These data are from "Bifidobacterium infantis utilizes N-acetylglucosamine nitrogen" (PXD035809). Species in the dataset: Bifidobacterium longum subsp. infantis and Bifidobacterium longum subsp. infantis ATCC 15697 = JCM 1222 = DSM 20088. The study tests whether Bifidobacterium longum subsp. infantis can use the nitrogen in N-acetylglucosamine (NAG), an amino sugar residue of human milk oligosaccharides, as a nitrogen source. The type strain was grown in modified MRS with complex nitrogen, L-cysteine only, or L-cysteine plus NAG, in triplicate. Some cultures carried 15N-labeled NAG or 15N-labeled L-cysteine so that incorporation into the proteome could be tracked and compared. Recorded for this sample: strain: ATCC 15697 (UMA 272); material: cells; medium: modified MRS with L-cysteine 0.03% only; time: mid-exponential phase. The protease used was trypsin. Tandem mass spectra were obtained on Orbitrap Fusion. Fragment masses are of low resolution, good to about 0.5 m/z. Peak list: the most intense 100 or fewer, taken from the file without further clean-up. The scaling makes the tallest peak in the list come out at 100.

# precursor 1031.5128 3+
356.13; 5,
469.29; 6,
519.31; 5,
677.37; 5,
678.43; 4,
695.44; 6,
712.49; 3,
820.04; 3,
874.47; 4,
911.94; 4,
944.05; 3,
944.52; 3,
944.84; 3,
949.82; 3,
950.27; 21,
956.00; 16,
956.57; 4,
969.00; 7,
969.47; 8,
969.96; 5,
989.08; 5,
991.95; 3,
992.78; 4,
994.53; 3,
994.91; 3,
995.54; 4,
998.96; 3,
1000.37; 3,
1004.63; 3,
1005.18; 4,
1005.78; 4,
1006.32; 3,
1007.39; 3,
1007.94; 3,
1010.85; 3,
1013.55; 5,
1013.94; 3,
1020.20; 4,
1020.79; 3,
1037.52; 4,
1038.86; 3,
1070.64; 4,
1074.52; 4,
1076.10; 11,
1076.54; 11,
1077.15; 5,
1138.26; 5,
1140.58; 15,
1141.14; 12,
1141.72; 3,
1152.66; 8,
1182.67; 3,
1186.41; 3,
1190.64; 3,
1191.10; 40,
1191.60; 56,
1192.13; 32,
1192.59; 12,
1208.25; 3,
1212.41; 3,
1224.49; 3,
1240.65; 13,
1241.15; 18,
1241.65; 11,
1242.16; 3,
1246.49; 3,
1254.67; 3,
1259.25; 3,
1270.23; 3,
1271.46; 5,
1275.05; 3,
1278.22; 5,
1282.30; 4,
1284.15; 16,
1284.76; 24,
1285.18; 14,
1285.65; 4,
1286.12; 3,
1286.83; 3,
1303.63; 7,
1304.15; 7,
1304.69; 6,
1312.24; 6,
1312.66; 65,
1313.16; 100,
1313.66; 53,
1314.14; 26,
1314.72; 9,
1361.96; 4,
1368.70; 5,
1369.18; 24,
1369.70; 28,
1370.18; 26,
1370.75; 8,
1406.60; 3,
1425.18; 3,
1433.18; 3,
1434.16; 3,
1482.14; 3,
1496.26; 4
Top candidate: LNQIGSVTETLDAIELATAN[+0.9840]GYTSMVSHR, probability 0.85
Modifications: deamidation on N20; Elemental formula: C131H214N36O48S; Calculated mass: 3091.5132 Da; Mass error: +1.1 ppm; Intensity explained: 25%; Cleavages seen: 11 of 28; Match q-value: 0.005; Protein's organism: Bifidobacterium longum; Measured neutral mass: 3091.517 Da; Residues whose order the peaks leave open: L1-N2, T10-L11, D12-A19, G21-R29
Peak labels: 1312.66 [y25^2], 1191.10 [y22^2], 1369.18 [y26^2], 956.00 [y27^3], 1284.15 [y24^2], 1140.58 [y21^2], 1240.65 [y23^2], 1076.10 [y20^2], 1152.66 [y10], 969.00 [y18^2], 469.29 [b4], 356.13 [b3], 1037.52 [y9], 1433.18 [y27^2], 712.49 [b7]